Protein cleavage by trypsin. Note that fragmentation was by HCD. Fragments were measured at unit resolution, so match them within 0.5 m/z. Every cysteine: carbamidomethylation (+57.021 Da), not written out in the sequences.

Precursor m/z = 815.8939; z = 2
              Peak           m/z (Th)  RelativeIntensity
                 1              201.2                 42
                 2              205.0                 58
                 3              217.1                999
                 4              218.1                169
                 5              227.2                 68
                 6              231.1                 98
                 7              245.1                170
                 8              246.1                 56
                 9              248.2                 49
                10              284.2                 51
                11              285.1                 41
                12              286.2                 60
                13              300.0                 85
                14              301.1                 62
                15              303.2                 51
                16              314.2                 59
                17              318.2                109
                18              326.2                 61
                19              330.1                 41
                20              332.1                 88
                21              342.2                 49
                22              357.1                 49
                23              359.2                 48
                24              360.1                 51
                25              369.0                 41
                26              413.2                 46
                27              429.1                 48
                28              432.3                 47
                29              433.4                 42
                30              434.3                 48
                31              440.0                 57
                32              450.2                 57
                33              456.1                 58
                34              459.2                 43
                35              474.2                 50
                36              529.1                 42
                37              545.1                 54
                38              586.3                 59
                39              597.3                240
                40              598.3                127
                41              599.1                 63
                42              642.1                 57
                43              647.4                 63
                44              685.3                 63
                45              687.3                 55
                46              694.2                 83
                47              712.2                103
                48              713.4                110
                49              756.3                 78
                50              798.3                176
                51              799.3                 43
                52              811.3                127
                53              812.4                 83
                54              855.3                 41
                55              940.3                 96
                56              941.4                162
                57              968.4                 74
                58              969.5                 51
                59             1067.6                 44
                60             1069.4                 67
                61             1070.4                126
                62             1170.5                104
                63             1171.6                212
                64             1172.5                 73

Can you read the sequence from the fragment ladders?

The neutral mass of the precursor (m/z 815.8939, 2+) is 1629.773 Da.

y series (read from the C-terminus; start 19.018, water plus a proton):
y2 303.2: +284.2 = a gap that may be F + H, or H + M(+15.99), or K/Q + R (this step gives no order)
y3 450.2: +147.0 = F
y4 597.3: +147.1 = F
y5 712.2: +114.9 = D
y6 811.3: +99.1 = V
y7 940.3: +129.0 = E
y8 1069.4: +129.1 = E
y9 1170.5: +101.1 = T
Subtract the last y ion from the whole peptide (MH+): 460.3 = a gap, not read here

b series, read from the N-terminus, beginning at a proton (1.007):
b2 245.1: +244.1 = a gap that may be D + E, or F + P, or L/I + M, or M(+15.99) + P (this step gives no order)
b3 332.1: +87.0 = S

Joining the ladders at b 332.1 and y 1170.5: 129.2 = E

These singly charged ions give only part of the sequence: {244.1}SETEEVDFF{284.2}.

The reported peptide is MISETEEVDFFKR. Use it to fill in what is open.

244.1: MI, 244.125 by calculation
284.2: KR, 284.196 by calculation
Peptide mass: 1629.771 Da (calculated).

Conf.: 99%
Assigned peaks: 217.1 -> a2, 227.2 -> b2-H2O, 245.1 -> b2, 286.2 -> y2-NH3, 303.2 -> y2, 332.1 -> b3, 450.2 -> y3, 597.3 -> y4, 694.2 -> y11^2 or y5-H2O, 712.2 -> y5, 811.3 -> y6, 812.4 -> y6+i, 940.3 -> y7, 1069.4 -> y8, 1170.5 -> y9